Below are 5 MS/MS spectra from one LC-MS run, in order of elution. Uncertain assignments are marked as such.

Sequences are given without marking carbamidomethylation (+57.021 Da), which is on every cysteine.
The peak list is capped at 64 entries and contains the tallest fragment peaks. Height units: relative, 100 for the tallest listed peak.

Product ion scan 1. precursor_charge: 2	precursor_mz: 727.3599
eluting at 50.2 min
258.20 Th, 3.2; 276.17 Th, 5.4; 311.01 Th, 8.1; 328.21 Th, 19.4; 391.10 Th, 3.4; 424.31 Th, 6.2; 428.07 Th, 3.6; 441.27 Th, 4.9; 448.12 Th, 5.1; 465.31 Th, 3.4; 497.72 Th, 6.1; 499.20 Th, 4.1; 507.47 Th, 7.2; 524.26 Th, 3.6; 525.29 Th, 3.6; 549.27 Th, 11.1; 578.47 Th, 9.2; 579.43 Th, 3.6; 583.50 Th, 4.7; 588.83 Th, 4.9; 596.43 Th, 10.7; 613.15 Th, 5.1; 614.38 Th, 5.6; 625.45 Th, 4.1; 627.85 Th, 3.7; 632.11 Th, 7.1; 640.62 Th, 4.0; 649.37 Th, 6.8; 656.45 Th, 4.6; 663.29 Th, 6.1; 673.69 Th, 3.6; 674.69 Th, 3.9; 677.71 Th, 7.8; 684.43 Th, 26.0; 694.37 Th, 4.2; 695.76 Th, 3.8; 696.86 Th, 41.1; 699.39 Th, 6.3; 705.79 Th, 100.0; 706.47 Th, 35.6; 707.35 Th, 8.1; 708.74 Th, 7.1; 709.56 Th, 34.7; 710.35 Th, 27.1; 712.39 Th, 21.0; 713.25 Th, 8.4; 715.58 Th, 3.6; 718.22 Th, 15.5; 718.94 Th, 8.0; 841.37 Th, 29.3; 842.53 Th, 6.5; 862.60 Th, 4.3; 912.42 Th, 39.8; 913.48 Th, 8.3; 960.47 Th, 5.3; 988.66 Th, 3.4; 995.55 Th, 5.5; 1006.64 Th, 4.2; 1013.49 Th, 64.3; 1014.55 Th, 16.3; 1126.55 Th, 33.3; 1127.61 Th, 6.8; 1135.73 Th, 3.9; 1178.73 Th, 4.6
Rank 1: (carb)-VGKLTAEYTGDEK [low, 55%]; VGK(carb)LTAEYTGDEK [very low, 30%]
The fragments leave the site open.
From protein: D-alanyl-D-alanine carboxypeptidase DacA (dacA, P08750)
Labelled peaks, assuming the first:
258.20 Th, 3.2 [y2-H2O]; 276.17 Th, 5.4 [y2]; 311.01 Th, 8.1 [?]; 328.21 Th, 19.4 [b3]; 391.10 Th, 3.4 [y3]; 424.31 Th, 6.2 [b4-NH3]; 428.07 Th, 3.6 [?]; 441.27 Th, 4.9 [b4]; 448.12 Th, 5.1 [?]; 465.31 Th, 3.4 [?]; 497.72 Th, 6.1 [?]; 499.20 Th, 4.1 [?]; 507.47 Th, 7.2 [?]; 524.26 Th, 3.6 [b5-H2O]; 525.29 Th, 3.6 [b5-NH3]; 549.27 Th, 11.1 [y5]; 578.47 Th, 9.2 [?]; 579.43 Th, 3.6 [?]; 583.50 Th, 4.7 [?]; 588.83 Th, 4.9 [?]; 596.43 Th, 10.7 [b6-NH3]; 613.15 Th, 5.1 [?]; 614.38 Th, 5.6 [?]; 625.45 Th, 4.1 [?]; 627.85 Th, 3.7 [y11++]; 632.11 Th, 7.1 [?]; 640.62 Th, 4.0 [?]; 649.37 Th, 6.8 [?]; 656.45 Th, 4.6 [y12++]; 663.29 Th, 6.1 [?]; 673.69 Th, 3.6 [?]; 674.69 Th, 3.9 [?]; 677.71 Th, 7.8 [?]; 684.43 Th, 26.0 [?]; 694.37 Th, 4.2 [y6-H2O]; 695.76 Th, 3.8 [?]; 696.86 Th, 41.1 [?]; 699.39 Th, 6.3 [?]; 705.79 Th, 100.0 [?]; 706.47 Th, 35.6 [?]; 707.35 Th, 8.1 [?]; 708.74 Th, 7.1 [?]; 709.56 Th, 34.7 [?]; 710.35 Th, 27.1 [?]; 712.39 Th, 21.0 [y6]; 713.25 Th, 8.4 [y6 isotope]; 715.58 Th, 3.6 [?]; 718.22 Th, 15.5 [precursor-H2O++]; 718.94 Th, 8.0 [?]; 841.37 Th, 29.3 [y7]; 842.53 Th, 6.5 [y7 isotope]; 862.60 Th, 4.3 [?]; 912.42 Th, 39.8 [y8]; 913.48 Th, 8.3 [y8 isotope]; 960.47 Th, 5.3 [?]; 988.66 Th, 3.4 [b9-H2O]; 995.55 Th, 5.5 [y9-H2O]; 1006.64 Th, 4.2 [b9]; 1013.49 Th, 64.3 [y9]; 1014.55 Th, 16.3 [y9 isotope]; 1126.55 Th, 33.3 [y10]; 1127.61 Th, 6.8 [y10 isotope]; 1135.73 Th, 3.9 [?]; 1178.73 Th, 4.6 [b11]

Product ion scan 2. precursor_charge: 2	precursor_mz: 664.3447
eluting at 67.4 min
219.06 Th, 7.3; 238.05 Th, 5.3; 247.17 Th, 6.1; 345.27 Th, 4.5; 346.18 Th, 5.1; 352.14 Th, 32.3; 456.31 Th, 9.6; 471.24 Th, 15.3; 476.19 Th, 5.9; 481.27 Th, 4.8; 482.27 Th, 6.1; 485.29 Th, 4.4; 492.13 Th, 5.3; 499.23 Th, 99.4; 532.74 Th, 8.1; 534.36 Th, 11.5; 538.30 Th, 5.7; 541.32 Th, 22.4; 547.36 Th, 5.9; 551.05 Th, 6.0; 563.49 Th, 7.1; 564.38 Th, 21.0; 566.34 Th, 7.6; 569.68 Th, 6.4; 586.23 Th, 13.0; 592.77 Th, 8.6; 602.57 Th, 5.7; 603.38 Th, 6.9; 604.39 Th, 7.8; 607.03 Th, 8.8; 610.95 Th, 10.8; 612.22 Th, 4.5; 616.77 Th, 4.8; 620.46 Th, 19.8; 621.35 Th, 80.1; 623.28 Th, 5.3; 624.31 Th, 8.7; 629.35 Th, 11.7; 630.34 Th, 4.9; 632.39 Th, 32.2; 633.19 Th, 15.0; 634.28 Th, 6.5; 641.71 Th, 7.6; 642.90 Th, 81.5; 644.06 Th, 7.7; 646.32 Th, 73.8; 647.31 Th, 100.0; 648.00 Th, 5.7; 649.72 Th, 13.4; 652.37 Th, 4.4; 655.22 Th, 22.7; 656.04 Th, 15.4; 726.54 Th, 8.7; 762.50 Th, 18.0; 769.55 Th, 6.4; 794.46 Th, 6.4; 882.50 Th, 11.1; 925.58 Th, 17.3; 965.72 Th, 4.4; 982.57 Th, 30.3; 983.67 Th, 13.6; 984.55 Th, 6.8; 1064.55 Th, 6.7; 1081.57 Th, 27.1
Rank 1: FVVGYVESK(carb)EK [medium, 70%]; FVVGYVESKEK(carb) [very low, 15%]
The fragments leave the site open.
From protein: Putative tRNA-binding protein YtpR (ytpR, O34943)
Labelled peaks, assuming the first:
219.06 Th, 7.3 [?]; 238.05 Th, 5.3 [?]; 247.17 Th, 6.1 [b2]; 345.27 Th, 4.5 [?]; 346.18 Th, 5.1 [b3]; 352.14 Th, 32.3 [?]; 456.31 Th, 9.6 [?]; 471.24 Th, 15.3 [?]; 476.19 Th, 5.9 [?]; 481.27 Th, 4.8 [?]; 482.27 Th, 6.1 [?]; 485.29 Th, 4.4 [?]; 492.13 Th, 5.3 [?]; 499.23 Th, 99.4 [?]; 532.74 Th, 8.1 [?]; 534.36 Th, 11.5 [y4]; 538.30 Th, 5.7 [?]; 541.32 Th, 22.4 [y9++]; 547.36 Th, 5.9 [?]; 551.05 Th, 6.0 [?]; 563.49 Th, 7.1 [?]; 564.38 Th, 21.0 [?]; 566.34 Th, 7.6 [b5]; 569.68 Th, 6.4 [?]; 586.23 Th, 13.0 [?]; 592.77 Th, 8.6 [?]; 602.57 Th, 5.7 [?]; 603.38 Th, 6.9 [?]; 604.39 Th, 7.8 [?]; 607.03 Th, 8.8 [?]; 610.95 Th, 10.8 [?]; 612.22 Th, 4.5 [?]; 616.77 Th, 4.8 [?]; 620.46 Th, 19.8 [?]; 621.35 Th, 80.1 [?]; 623.28 Th, 5.3 [?]; 624.31 Th, 8.7 [?]; 629.35 Th, 11.7 [?]; 630.34 Th, 4.9 [?]; 632.39 Th, 32.2 [?]; 633.19 Th, 15.0 [?]; 634.28 Th, 6.5 [?]; 641.71 Th, 7.6 [?]; 642.90 Th, 81.5 [?]; 644.06 Th, 7.7 [?]; 646.32 Th, 73.8 [?]; 647.31 Th, 100.0 [?]; 648.00 Th, 5.7 [?]; 649.72 Th, 13.4 [?]; 652.37 Th, 4.4 [?]; 655.22 Th, 22.7 [precursor-H2O++]; 656.04 Th, 15.4 [?]; 726.54 Th, 8.7 [?]; 762.50 Th, 18.0 [y6]; 769.55 Th, 6.4 [?]; 794.46 Th, 6.4 [b7]; 882.50 Th, 11.1 [?]; 925.58 Th, 17.3 [y7]; 965.72 Th, 4.4 [?]; 982.57 Th, 30.3 [y8]; 983.67 Th, 13.6 [y8 isotope]; 984.55 Th, 6.8 [?]; 1064.55 Th, 6.7 [y9-NH3]; 1081.57 Th, 27.1 [y9]

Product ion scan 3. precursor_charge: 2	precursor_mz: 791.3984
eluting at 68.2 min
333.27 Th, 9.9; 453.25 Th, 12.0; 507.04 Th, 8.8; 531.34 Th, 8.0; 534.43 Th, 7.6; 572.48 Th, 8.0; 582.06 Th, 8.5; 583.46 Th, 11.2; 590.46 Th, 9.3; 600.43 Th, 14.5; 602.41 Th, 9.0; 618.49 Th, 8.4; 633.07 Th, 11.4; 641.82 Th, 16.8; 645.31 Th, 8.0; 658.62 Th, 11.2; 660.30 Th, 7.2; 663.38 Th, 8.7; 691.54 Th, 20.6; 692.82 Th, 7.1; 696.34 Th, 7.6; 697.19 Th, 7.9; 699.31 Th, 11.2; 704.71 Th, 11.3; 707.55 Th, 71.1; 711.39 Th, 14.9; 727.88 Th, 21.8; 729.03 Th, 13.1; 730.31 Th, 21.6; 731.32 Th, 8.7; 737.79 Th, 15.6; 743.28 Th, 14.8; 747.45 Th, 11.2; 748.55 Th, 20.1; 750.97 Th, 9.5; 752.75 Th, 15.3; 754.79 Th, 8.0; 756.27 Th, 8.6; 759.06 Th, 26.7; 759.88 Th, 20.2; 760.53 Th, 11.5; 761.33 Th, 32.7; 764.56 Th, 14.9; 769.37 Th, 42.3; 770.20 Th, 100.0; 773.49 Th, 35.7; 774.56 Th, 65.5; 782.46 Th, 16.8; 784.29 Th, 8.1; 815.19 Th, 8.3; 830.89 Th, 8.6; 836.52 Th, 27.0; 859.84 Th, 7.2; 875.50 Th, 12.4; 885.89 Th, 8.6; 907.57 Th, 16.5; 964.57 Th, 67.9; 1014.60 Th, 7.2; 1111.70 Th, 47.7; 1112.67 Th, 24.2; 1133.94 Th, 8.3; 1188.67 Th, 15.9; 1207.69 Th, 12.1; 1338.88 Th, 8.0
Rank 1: EAVK(carb)FGAEPVNYSK [fairly high, 85%]
Mods: carbamylation on K4
Error: -0.8 ppm
Matched intensity: 30%
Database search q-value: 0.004
From protein: Aerobic glycerol-3-phosphate dehydrogenase (glpD, P18158)
Labelled peaks:
333.27 Th, 9.9 [?]; 453.25 Th, 12.0 [b4-H2O]; 507.04 Th, 8.8 [?]; 531.34 Th, 8.0 [?]; 534.43 Th, 7.6 [?]; 572.48 Th, 8.0 [?]; 582.06 Th, 8.5 [?]; 583.46 Th, 11.2 [?]; 590.46 Th, 9.3 [a5]; 600.43 Th, 14.5 [b5-H2O]; 602.41 Th, 9.0 [?]; 618.49 Th, 8.4 [b5]; 633.07 Th, 11.4 [?]; 641.82 Th, 16.8 [?]; 645.31 Th, 8.0 [?]; 658.62 Th, 11.2 [?]; 660.30 Th, 7.2 [?]; 663.38 Th, 8.7 [?]; 691.54 Th, 20.6 [y12++]; 692.82 Th, 7.1 [?]; 696.34 Th, 7.6 [?]; 697.19 Th, 7.9 [?]; 699.31 Th, 11.2 [?]; 704.71 Th, 11.3 [?]; 707.55 Th, 71.1 [y6]; 711.39 Th, 14.9 [?]; 727.88 Th, 21.8 [?]; 729.03 Th, 13.1 [?]; 730.31 Th, 21.6 [?]; 731.32 Th, 8.7 [?]; 737.79 Th, 15.6 [?]; 743.28 Th, 14.8 [?]; 747.45 Th, 11.2 [?]; 748.55 Th, 20.1 [?]; 750.97 Th, 9.5 [?]; 752.75 Th, 15.3 [?]; 754.79 Th, 8.0 [?]; 756.27 Th, 8.6 [?]; 759.06 Th, 26.7 [?]; 759.88 Th, 20.2 [?]; 760.53 Th, 11.5 [?]; 761.33 Th, 32.7 [?]; 764.56 Th, 14.9 [?]; 769.37 Th, 42.3 [?]; 770.20 Th, 100.0 [?]; 773.49 Th, 35.7 [?]; 774.56 Th, 65.5 [?]; 782.46 Th, 16.8 [precursor-H2O++]; 784.29 Th, 8.1 [?]; 815.19 Th, 8.3 [?]; 830.89 Th, 8.6 [?]; 836.52 Th, 27.0 [y7]; 859.84 Th, 7.2 [?]; 875.50 Th, 12.4 [b8]; 885.89 Th, 8.6 [?]; 907.57 Th, 16.5 [y8]; 964.57 Th, 67.9 [y9]; 1014.60 Th, 7.2 [?]; 1111.70 Th, 47.7 [y10]; 1112.67 Th, 24.2 [y10 isotope]; 1133.94 Th, 8.3 [?]; 1188.67 Th, 15.9 [?]; 1207.69 Th, 12.1 [?]; 1338.88 Th, 8.0 [?]

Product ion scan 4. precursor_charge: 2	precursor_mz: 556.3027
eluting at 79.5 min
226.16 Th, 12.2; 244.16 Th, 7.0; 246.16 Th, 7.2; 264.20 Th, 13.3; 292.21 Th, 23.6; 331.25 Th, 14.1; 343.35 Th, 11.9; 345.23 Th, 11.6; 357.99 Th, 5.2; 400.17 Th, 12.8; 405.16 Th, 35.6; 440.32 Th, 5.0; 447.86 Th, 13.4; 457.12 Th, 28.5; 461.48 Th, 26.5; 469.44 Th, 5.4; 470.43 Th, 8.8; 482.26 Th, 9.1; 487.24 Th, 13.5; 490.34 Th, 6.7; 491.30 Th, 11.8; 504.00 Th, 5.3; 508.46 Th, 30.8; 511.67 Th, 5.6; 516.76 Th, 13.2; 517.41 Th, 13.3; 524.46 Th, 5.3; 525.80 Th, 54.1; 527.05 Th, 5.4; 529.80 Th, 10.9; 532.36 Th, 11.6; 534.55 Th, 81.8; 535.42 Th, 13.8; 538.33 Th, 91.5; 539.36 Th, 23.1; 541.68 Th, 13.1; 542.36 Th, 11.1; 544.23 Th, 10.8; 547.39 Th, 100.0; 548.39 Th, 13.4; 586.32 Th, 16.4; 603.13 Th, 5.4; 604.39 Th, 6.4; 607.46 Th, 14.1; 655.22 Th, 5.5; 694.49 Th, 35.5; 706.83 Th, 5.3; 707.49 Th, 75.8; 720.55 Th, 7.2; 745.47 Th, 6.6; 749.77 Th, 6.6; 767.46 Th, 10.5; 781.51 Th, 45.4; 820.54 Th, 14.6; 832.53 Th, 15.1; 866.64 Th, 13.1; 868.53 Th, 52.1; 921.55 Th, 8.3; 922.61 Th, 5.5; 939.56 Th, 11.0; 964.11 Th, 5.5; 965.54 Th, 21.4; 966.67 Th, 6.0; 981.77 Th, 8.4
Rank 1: (carb)-SLSSSVYVVK [fairly high, 85%]
Mods: carbamylation on the N-terminus
Error: -1.1 ppm
Matched intensity: 38%
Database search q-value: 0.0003
From protein: Succinate--CoA ligase [ADP-forming] subunit beta (sucC, P80886)
Labelled peaks:
226.16 Th, 12.2 [b2-H2O]; 244.16 Th, 7.0 [b2]; 246.16 Th, 7.2 [y2]; 264.20 Th, 13.3 [?]; 292.21 Th, 23.6 [?]; 331.25 Th, 14.1 [b3]; 343.35 Th, 11.9 [?]; 345.23 Th, 11.6 [y3]; 357.99 Th, 5.2 [?]; 400.17 Th, 12.8 [b4-H2O]; 405.16 Th, 35.6 [?]; 440.32 Th, 5.0 [?]; 447.86 Th, 13.4 [?]; 457.12 Th, 28.5 [?]; 461.48 Th, 26.5 [?]; 469.44 Th, 5.4 [?]; 470.43 Th, 8.8 [?]; 482.26 Th, 9.1 [?]; 487.24 Th, 13.5 [b5-H2O]; 490.34 Th, 6.7 [y4-H2O]; 491.30 Th, 11.8 [y4-NH3 or y9++]; 504.00 Th, 5.3 [?]; 508.46 Th, 30.8 [y4]; 511.67 Th, 5.6 [?]; 516.76 Th, 13.2 [?]; 517.41 Th, 13.3 [?]; 524.46 Th, 5.3 [?]; 525.80 Th, 54.1 [?]; 527.05 Th, 5.4 [?]; 529.80 Th, 10.9 [?]; 532.36 Th, 11.6 [?]; 534.55 Th, 81.8 [?]; 535.42 Th, 13.8 [?]; 538.33 Th, 91.5 [?]; 539.36 Th, 23.1 [?]; 541.68 Th, 13.1 [?]; 542.36 Th, 11.1 [?]; 544.23 Th, 10.8 [?]; 547.39 Th, 100.0 [precursor-H2O++]; 548.39 Th, 13.4 [?]; 586.32 Th, 16.4 [b6-H2O]; 603.13 Th, 5.4 [?]; 604.39 Th, 6.4 [b6]; 607.46 Th, 14.1 [y5]; 655.22 Th, 5.5 [?]; 694.49 Th, 35.5 [y6]; 706.83 Th, 5.3 [?]; 707.49 Th, 75.8 [?]; 720.55 Th, 7.2 [?]; 745.47 Th, 6.6 [?]; 749.77 Th, 6.6 [?]; 767.46 Th, 10.5 [b7]; 781.51 Th, 45.4 [y7]; 820.54 Th, 14.6 [?]; 832.53 Th, 15.1 [?]; 866.64 Th, 13.1 [b8]; 868.53 Th, 52.1 [y8]; 921.55 Th, 8.3 [?]; 922.61 Th, 5.5 [?]; 939.56 Th, 11.0 [?]; 964.11 Th, 5.5 [?]; 965.54 Th, 21.4 [b9]; 966.67 Th, 6.0 [b9 isotope]; 981.77 Th, 8.4 [y9]

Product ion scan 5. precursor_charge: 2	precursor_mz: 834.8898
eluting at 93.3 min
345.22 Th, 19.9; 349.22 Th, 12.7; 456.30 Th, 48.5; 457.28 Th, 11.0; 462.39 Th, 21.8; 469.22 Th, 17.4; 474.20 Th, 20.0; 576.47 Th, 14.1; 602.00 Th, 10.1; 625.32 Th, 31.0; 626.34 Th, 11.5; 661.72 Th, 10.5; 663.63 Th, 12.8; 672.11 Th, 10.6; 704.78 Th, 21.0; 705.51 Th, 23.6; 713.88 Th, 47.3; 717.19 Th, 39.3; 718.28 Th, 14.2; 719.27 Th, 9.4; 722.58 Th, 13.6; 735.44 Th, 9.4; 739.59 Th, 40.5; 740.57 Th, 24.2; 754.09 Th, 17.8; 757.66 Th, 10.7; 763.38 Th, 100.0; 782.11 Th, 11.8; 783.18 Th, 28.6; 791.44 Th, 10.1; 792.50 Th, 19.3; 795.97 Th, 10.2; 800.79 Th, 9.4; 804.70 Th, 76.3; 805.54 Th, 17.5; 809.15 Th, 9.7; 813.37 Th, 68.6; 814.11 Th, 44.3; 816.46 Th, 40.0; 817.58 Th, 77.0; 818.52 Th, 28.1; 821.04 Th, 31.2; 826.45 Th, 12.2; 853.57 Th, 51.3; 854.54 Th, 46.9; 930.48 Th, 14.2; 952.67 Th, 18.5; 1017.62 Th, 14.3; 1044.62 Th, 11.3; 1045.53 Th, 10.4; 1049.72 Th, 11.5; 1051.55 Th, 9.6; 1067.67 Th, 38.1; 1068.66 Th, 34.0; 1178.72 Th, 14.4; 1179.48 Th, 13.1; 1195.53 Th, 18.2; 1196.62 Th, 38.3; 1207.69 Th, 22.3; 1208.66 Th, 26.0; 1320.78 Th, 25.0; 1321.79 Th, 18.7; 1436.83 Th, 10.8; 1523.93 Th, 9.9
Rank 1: (carb)-TVTEQDVNNYLDSK [fairly high, 90%]
Mods: carbamylation on the N-terminus
Error: +0.7 ppm
Matched intensity: 30%
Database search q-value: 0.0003
From protein: Uncharacterized protein YqzC (yqzC, O32023)
Labelled peaks:
345.22 Th, 19.9 [b3]; 349.22 Th, 12.7 [y3]; 456.30 Th, 48.5 [b4-H2O]; 457.28 Th, 11.0 [b4-H2O isotope]; 462.39 Th, 21.8 [y4]; 469.22 Th, 17.4 [?]; 474.20 Th, 20.0 [?]; 576.47 Th, 14.1 [?]; 602.00 Th, 10.1 [?]; 625.32 Th, 31.0 [y5]; 626.34 Th, 11.5 [y5 isotope]; 661.72 Th, 10.5 [?]; 663.63 Th, 12.8 [?]; 672.11 Th, 10.6 [?]; 704.78 Th, 21.0 [?]; 705.51 Th, 23.6 [?]; 713.88 Th, 47.3 [?]; 717.19 Th, 39.3 [?]; 718.28 Th, 14.2 [?]; 719.27 Th, 9.4 [?]; 722.58 Th, 13.6 [?]; 735.44 Th, 9.4 [?]; 739.59 Th, 40.5 [y6]; 740.57 Th, 24.2 [y6 isotope]; 754.09 Th, 17.8 [?]; 757.66 Th, 10.7 [?]; 763.38 Th, 100.0 [?]; 782.11 Th, 11.8 [?]; 783.18 Th, 28.6 [?]; 791.44 Th, 10.1 [?]; 792.50 Th, 19.3 [?]; 795.97 Th, 10.2 [?]; 800.79 Th, 9.4 [?]; 804.70 Th, 76.3 [?]; 805.54 Th, 17.5 [?]; 809.15 Th, 9.7 [?]; 813.37 Th, 68.6 [?]; 814.11 Th, 44.3 [?]; 816.46 Th, 40.0 [b7]; 817.58 Th, 77.0 [?]; 818.52 Th, 28.1 [?]; 821.04 Th, 31.2 [?]; 826.45 Th, 12.2 [?]; 853.57 Th, 51.3 [y7]; 854.54 Th, 46.9 [?]; 930.48 Th, 14.2 [b8]; 952.67 Th, 18.5 [y8]; 1017.62 Th, 14.3 [?]; 1044.62 Th, 11.3 [b9]; 1045.53 Th, 10.4 [?]; 1049.72 Th, 11.5 [?]; 1051.55 Th, 9.6 [?]; 1067.67 Th, 38.1 [y9]; 1068.66 Th, 34.0 [?]; 1178.72 Th, 14.4 [y10-NH3]; 1179.48 Th, 13.1 [?]; 1195.53 Th, 18.2 [?]; 1196.62 Th, 38.3 [?]; 1207.69 Th, 22.3 [b10]; 1208.66 Th, 26.0 [?]; 1320.78 Th, 25.0 [b11]; 1321.79 Th, 18.7 [b11 isotope]; 1436.83 Th, 10.8 [?]; 1523.93 Th, 9.9 [?]

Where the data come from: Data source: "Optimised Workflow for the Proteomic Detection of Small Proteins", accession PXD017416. Species: Bacillus subtilis subsp. subtilis str. 168. Peptides were produced with trypsin as the protease. Method used for fragmentation: CID. Fragment masses are of low resolution, good to about 0.5 m/z.